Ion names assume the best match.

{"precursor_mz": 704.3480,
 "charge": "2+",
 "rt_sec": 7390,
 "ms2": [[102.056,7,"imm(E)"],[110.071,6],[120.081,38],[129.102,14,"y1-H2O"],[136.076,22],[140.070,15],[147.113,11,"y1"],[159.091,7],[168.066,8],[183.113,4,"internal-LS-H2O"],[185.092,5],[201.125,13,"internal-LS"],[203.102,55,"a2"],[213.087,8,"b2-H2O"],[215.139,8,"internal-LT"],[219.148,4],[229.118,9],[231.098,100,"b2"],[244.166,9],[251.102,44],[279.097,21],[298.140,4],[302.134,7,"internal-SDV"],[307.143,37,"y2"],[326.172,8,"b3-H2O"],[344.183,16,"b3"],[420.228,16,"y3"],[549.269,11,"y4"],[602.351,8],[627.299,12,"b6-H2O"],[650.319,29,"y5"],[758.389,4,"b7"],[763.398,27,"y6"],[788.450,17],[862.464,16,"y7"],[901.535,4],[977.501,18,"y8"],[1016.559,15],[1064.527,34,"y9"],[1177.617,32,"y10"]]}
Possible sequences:
  TELSDVLTEIC(+57.02)K (prob. 90%)
Modified residues: carbamidomethylation on C11
Chemical formula: C59H102N14O23S
Matched intensity: 68%
Cleavages seen: 10 of 11
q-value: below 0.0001
From protein: TIM44 (MEDL_51466, A0A8S3U6B7)
Location: 333-344
Order not shown by the fragments: T1-E2

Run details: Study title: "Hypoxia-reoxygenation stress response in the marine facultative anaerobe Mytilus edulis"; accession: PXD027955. The sample was prepared from Mytilus edulis. Experimental condition: material: digestive gland mitochondria; extract: phosphoprotein enrichment; treatment: hypoxia-reoxygenation (10 min anoxia, 15 min reoxygenation). Proteolysis: trypsin. MS used: Q Exactive.